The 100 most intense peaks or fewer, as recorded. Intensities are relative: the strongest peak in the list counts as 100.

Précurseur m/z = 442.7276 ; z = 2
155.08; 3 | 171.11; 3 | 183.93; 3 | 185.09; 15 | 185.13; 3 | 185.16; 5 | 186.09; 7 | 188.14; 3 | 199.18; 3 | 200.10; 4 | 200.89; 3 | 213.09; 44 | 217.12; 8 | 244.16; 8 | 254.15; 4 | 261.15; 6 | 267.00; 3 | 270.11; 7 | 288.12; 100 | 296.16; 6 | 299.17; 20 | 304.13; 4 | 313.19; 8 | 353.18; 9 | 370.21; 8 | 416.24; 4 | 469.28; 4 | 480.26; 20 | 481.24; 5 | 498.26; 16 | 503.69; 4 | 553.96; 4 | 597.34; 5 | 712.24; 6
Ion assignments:
mz,ion
171.11,int. LG
185.09,int. PD-CO
185.13,int. AL
186.09,int. GQ
200.10,b2
213.09,int. PD
270.11,y3-H2O
288.12,y3
296.16,b3-NH3
299.17,int. LGQ
313.19,b3
353.18,b4-NH3
370.21,b4
480.26,b5-H2O
481.24,b5-NH3
498.26,b5
597.34,b6
Plausible peptides: {"QALGQVPDG": "very high, 99%"}
Modified residues: none | Molecular formula: C37H61N11O14 | Monoisotopic mass: 883.4399 Da | Precursor mass error: +0.8 ppm | Share of listed intensity explained: 79% | Cleavages seen: 5 of 8 | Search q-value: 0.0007 | Source protein: Serine/threonine-protein kinase/endoribonuclease IRE2 (ERN2, Q76MJ5) | Position in protein: 869-877 | Protein's organism: Homo sapiens | Precursor neutral mass: 883.441 Da | Specificity: one end was not made by the enzyme | Residues whose order the peaks leave open: Q1-A2, P7-G9

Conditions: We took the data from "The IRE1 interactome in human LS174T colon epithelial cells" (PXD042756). Organism of origin: Homo sapiens. Sample conditions: strain: LS174T; material: colon epithelial cell line. The protein sample was treated with trypsin for digestion. The data come from Q Exactive. Note that fragments of known charge are reported as if singly charged.